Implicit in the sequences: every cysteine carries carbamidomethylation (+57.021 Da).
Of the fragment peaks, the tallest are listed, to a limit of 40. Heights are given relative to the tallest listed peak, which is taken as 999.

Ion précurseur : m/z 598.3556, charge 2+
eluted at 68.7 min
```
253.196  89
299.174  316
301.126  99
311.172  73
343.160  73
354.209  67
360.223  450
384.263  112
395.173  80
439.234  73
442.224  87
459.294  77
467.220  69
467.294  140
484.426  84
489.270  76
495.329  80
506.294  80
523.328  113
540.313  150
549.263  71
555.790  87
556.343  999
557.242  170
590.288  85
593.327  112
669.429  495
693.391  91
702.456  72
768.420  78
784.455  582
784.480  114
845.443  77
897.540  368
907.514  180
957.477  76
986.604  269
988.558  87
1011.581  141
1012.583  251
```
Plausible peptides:
1) ALNIDLPVNVK (99%)
Modified residues: none
Molecular formula: C54H94N14O16
Precursor mass error: -0.5 ppm
Share of listed intensity explained: 54%
Cleavages seen: 7 of 10
Observed mass: 1194.697 Da
Order not fixed by the main ion series: A1-L2, N9-K11
Matched peaks:
299.174 b3
311.172 int. PVN
343.160 int. NID
360.223 y3
459.294 y4
506.294 y9^2+
556.343 y5
669.429 y6
784.455 y7
897.540 y8
1011.581 y9

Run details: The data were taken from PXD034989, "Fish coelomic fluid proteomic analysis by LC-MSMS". Digested with trypsin. Measurements were performed with timsTOF Pro as the instrument.